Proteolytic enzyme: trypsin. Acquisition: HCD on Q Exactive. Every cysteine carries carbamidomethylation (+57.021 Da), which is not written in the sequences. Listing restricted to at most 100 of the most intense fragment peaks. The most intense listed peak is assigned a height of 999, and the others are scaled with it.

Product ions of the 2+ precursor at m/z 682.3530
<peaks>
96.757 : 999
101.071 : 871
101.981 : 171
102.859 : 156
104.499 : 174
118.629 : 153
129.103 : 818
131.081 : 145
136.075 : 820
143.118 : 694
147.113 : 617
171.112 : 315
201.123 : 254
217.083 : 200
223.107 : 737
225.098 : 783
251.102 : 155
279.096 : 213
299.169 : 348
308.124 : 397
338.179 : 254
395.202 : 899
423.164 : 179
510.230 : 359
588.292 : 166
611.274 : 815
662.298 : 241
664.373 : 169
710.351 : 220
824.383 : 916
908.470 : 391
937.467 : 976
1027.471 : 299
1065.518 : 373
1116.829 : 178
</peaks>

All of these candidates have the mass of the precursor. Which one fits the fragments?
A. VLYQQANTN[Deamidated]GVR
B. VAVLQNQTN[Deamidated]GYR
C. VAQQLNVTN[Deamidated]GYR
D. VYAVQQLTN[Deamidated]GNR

Option C. Number of matched b and y ions: 0 for A, 5 for B, 10 for C and 1 for D.

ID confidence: very strong
Identified fragments: 338.179 (y2) | 395.202 (y3) | 510.230 (y4) | 611.274 (y5) | 710.351 (y6) | 824.383 (y7) | 937.467 (y8) | 1065.518 (y9) | 171.112 (b2) | 299.169 (b3) | 588.292 (y10-H2O++) | 143.118 (a2) | 201.123 (internal VT) | 101.071 (immonium Q) | 136.075 (immonium Y)